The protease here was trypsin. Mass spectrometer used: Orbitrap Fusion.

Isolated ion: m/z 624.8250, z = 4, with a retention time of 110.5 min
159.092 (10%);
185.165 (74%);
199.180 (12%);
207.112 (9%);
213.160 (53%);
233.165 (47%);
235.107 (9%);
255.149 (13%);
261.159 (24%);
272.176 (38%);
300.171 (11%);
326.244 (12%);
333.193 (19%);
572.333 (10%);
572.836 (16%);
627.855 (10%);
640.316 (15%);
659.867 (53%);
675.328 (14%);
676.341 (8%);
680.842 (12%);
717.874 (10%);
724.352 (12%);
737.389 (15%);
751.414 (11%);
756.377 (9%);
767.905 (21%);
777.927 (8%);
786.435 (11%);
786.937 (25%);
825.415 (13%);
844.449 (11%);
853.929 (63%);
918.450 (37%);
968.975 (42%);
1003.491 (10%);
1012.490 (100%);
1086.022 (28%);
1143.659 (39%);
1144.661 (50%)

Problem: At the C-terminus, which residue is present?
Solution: K (lysine).

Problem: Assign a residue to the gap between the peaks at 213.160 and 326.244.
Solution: Here the gap is 113.084, a match for leucine or isoleucine (L/I) with its residue mass of 113.084.

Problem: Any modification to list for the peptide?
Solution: None to report.

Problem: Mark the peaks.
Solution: 333.19: y2 | 659.87: y10²⁺ | 767.91: y12²⁺ | 825.42: y13²⁺ | 853.93: y14²⁺ | 918.45: y15²⁺ | 968.98: y16²⁺ | 1012.49: y17²⁺ | 675.33: y17³⁺ | 1086.02: y18²⁺ | 724.35: y18³⁺ | 213.16: b2 | 326.24: b3 | 1003.49: y17-H2O²⁺ | 185.17: a2 | 207.11: internal-FS-CO | 233.17: internal-LF-CO | 235.11: internal-FS | 261.16: internal-LF | 159.09: immonium W

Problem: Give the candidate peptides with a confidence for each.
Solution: VLLFSTEGDTDPDRYKNIVWK
P(correct): 0.99